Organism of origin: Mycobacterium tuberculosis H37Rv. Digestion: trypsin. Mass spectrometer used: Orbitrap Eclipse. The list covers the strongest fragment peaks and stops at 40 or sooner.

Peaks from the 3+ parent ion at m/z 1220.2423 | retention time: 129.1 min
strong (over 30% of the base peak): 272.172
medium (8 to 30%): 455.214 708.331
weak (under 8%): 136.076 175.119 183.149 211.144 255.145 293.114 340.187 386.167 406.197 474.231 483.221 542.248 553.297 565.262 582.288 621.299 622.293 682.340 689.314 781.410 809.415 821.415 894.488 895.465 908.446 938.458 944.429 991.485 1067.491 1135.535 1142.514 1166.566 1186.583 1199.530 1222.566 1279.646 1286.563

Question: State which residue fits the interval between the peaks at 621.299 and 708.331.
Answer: It works out to 87.032, which fits serine (S) (residue mass 87.032).

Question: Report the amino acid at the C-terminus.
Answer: Arginine (R)

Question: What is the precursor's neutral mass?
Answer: That works out to 3657.705 Da: (m/z − 1.00728) × 3.

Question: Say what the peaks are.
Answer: 136.08 is Y immonium, 175.12 is y1, 183.15 is internal PI-CO, 211.14 is internal PI, 255.15 is y2-NH3, 272.17 is y2, 293.11 is internal YE, 340.19 is internal PIE, 386.17 is b4, 406.20 is internal LYE, 455.21 is internal PIED, 474.23 is y4, 483.22 is b5, 553.30 is internal PVGGLE, 565.26 is b6-NH3, 582.29 is b6, 621.30 is y5, 689.31 is internal PIEDFS, 708.33 is y6, 809.42 is b9, 821.42 is y7, 908.45 is y8, 938.46 is b10, 944.43 is y17^2, 991.49 is y9-CH4SO, 1067.49 is b11, 1135.54 is y11-CH4SO, 1142.51 is y10, 1166.57 is b12, 1199.53 is y11, 1222.57 is y12-CH4SO, 1279.65 is b13, 1286.56 is y12

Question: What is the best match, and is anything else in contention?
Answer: GDVNPVGGLEEVLYELSPIEDFSGSM(ox)SLSFSDPR - firm, 99%

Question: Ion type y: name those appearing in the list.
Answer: y1, y2, y4, y5, y6, y7, y8, y10, y11, y12 and y17.